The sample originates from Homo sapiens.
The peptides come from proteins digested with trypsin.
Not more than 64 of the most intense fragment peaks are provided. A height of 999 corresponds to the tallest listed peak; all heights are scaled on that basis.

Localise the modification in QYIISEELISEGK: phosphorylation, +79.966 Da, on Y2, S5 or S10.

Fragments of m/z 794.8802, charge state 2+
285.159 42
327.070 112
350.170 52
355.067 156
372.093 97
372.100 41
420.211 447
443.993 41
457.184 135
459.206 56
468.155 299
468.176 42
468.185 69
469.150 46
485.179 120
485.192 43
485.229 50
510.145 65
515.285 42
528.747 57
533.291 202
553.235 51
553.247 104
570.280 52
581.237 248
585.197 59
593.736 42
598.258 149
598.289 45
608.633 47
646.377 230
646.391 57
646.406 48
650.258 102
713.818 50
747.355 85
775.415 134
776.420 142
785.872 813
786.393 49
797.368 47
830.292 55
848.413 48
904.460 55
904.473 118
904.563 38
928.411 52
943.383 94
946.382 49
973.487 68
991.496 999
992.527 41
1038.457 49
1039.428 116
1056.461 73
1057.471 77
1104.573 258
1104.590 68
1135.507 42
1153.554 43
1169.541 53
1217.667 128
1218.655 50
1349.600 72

The site is Y2: QY[+79.9663]IISEELISEGK. For b4 at 598.258, y9 at 991.496 and y10 at 1104.573, Y2 gives a match and placement on S5 gives none. It is Y2, and not S10, that fits y4 at 420.211, y9 at 991.496 and y10 at 1104.573.

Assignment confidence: 0.99
Annotation: b2-17 (355.067), b2 (372.093), y4 (420.211), a3 (457.184), internal-ISEE (459.206), b3-17 (468.155), b3 (485.179), y5-18 (515.285), y5 (533.291), b4-17 (581.237), b4 (598.258), y6 (646.377), y7 (775.415), precursor-18^2 (785.872), y8 (904.460), b7 (943.383), y9-18 (973.487), y9 (991.496), b8-18 (1038.457), b8-17 (1039.428), b8 (1056.461), b8 iso1 (1057.471), y10 (1104.573), b9 (1169.541), y11 (1217.667)